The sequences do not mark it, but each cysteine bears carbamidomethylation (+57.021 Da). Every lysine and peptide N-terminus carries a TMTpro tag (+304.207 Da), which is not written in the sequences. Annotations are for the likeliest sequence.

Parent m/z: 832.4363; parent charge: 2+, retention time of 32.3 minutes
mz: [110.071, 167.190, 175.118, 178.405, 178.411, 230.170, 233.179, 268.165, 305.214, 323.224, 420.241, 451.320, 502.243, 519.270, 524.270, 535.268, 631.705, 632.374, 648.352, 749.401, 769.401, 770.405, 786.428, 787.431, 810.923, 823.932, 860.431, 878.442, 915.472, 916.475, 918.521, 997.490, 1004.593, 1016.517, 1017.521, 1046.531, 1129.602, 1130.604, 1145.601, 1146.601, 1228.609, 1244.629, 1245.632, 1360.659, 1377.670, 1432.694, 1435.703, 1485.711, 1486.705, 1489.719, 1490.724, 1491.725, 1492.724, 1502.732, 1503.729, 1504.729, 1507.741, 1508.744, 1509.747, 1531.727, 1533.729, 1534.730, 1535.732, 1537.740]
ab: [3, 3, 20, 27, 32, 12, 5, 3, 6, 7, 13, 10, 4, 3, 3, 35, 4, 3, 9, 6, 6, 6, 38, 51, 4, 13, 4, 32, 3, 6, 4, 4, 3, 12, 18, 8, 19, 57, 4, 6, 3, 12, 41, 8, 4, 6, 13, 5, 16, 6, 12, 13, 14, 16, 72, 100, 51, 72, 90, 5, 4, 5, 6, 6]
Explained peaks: 175.118 is y1 | 519.270 is y4 | 786.428 is y7 | 915.472 is y8 | 1016.517 is y9 | 1129.602 is y10 | 1244.629 is y11 | 420.241 is b1 | 535.268 is b2 | 648.352 is b3 | 749.401 is b4 | 878.442 is b5 | 1046.531 is b7 | 1145.601 is b8 | 502.243 is y4-NH3 | 769.401 is y7-NH3 | 860.431 is b5-H2O | 268.165 is internal-PAV | 305.214 is tag ion
Rank 1: DDITEPAVCALR
Confidence in the match: firm
Close rivals: nothing close
Modified residues: only the fixed ones; Molecular formula: C64[13C]7H119N17[15N]2O24S; Calculated mass: 1662.8572 Da; Share of listed intensity explained: 22%; Cleavages seen: 8 of 11; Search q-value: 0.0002; From protein: Junction plakoglobin (JUP, P14923); Protein's organism: Homo sapiens; Observed mass: 1662.858 Da

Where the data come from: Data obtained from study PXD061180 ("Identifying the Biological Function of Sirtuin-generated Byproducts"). The sample analysed here came from Homo sapiens. The sample: strain: HCT116; material: cell lysate; extract: soluble fraction after 48-58 °C heat gradient; multiplexed treatments: water control, O-acetyl-ADP-ribose, ADP-ribose, nicotinamide, NAD, AMP (1 mM each). Digestion protease: trypsin. Instrument: Orbitrap Fusion Lumos, HCD.